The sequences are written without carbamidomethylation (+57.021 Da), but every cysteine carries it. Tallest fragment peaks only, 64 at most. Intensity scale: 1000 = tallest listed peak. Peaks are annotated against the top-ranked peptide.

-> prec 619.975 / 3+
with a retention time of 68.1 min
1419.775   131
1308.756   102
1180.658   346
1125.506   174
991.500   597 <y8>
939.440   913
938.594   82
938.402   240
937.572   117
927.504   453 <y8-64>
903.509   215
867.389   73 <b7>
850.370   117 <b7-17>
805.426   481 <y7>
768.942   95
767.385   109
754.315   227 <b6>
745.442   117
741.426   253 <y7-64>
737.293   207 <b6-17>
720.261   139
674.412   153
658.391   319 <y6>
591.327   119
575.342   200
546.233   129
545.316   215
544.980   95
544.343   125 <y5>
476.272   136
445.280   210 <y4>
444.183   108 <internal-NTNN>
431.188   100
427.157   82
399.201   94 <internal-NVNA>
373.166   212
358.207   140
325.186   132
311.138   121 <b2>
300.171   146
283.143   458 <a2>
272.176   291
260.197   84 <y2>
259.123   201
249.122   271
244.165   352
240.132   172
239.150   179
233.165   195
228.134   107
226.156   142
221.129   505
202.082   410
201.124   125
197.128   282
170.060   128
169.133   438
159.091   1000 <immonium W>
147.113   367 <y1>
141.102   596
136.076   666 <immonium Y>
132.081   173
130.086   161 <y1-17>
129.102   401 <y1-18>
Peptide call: YFNTNNIWM[Oxidation]NVNAIK
Confidence in the match: fairly confident
Alternatives: none in contention
Modifications: oxidation on M9
Share of listed intensity explained: 41%
Source protein: UTP--glucose-1-phosphate uridylyltransferase (SMACR_04810, A0A8S8ZWD4)
Protein positions: 335-349
Protein's organism: Sordaria macrospora
Precursor neutral mass: 1856.903 Da
Residues the ladder does not order: Y1-F2, N3-N6, N12-A13
Probable second peptide in the scan: TFISGFSGSAGTAVVTLDK, charge 3, m/z 619.99; its peaks: 249.122 [b2], 476.272 [y4], 575.342 [y5], 674.412 [y6], 745.442 [y7], 903.509 [y9]

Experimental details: The sample analysed here came from Sordaria macrospora. Conditions of this sample: strain: R19027 (wild type); genotype: wild type; genome: PRJNA391581; material: mycelium; time: 7 days; medium: BMM liquid medium; method: trypsin digestion, pH 8. Protease used: trypsin.